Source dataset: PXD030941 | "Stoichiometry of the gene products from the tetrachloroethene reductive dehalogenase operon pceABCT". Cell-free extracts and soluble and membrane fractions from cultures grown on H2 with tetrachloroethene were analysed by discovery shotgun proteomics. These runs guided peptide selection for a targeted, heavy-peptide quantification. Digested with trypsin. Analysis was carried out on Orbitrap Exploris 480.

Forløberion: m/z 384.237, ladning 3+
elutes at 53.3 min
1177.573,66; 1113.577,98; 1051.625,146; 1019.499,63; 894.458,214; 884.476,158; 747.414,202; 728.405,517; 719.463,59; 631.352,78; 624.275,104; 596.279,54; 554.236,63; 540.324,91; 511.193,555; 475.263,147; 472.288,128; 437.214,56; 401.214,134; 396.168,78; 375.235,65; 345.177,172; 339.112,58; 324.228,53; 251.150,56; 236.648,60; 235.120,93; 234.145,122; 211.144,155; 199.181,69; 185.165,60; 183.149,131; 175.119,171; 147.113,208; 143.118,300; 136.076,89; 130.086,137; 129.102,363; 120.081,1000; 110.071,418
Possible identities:
* VPLLPGVDGRK (0.99)
Intensity explained: 23%
Backbone bonds with an ion: 5 of 10
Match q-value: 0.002
Order not fixed by the main ion series: P2-L4, G6-V7, D8-R10
Fragment ions:
1177.573,66 "none"; 1113.577,98 "none"; 1051.625,146 "y10"; 1019.499,63 "none"; 894.458,214 "none"; 884.476,158 "none"; 747.414,202 "none"; 728.405,517 "y7"; 719.463,59 "none"; 631.352,78 "y6"; 624.275,104 "none"; 596.279,54 "none"; 554.236,63 "none"; 540.324,91 "none"; 511.193,555 "none"; 475.263,147 "y4"; 472.288,128 "none"; 437.214,56 "none"; 401.214,134 "none"; 396.168,78 "none"; 375.235,65 "none"; 345.177,172 "none"; 339.112,58 "none"; 324.228,53 "none"; 251.150,56 "none"; 236.648,60 "none"; 235.120,93 "none"; 234.145,122 "none"; 211.144,155 "none"; 199.181,69 "none"; 185.165,60 "none"; 183.149,131 "none"; 175.119,171 "none"; 147.113,208 "y1"; 143.118,300 "none"; 136.076,89 "none"; 130.086,137 "y1-NH3"; 129.102,363 "y1-H2O"; 120.081,1000 "none"; 110.071,418 "none"